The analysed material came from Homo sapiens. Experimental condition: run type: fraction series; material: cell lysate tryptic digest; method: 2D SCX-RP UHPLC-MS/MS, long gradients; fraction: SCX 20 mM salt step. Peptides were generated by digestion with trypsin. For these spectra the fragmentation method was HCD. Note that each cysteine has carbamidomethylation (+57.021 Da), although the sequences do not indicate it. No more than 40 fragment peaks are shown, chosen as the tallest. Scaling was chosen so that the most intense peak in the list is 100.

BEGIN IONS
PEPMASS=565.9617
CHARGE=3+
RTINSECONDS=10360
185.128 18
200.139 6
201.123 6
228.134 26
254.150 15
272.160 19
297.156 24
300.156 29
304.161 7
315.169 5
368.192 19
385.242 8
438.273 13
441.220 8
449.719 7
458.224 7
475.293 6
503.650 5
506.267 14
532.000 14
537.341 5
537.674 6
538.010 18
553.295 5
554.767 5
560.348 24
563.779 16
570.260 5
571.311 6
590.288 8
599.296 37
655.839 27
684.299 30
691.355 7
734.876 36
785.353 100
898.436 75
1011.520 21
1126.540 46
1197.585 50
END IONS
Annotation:
304.161 y2
441.220 y3
570.260 y4
684.299 y5
785.353 y6
898.436 y7
449.719 y7++
1011.520 y8
506.267 y8++
1126.540 y9
563.779 y9++
1197.585 y10
599.296 y10++
655.839 y11++
691.355 y12++
734.876 y13++
228.134 b2
315.169 b3
554.767 y9-H2O++
590.288 y10-H2O++
297.156 b3-H2O
368.192 b4-H2O
200.139 a2
185.128 int AI
201.123 int LS
254.150 int LSA-H2O
272.160 int LSA
300.156 int IAD
385.242 int LSAI
458.224 int LTNE
Hits:
* (carb)-ALSAIADLLTNEHER: very high, 99%
Modified residues: carbamylation on the N-terminus | Elemental formula: C71H118N22O26 | Monoisotopic mass: 1694.8588 Da | Error: +2.7 ppm | Share of listed intensity explained: 87% | Bonds covered: 12 of 14 | Taxon: Homo sapiens | Residues the ladder does not order: A1-L2, E14-R15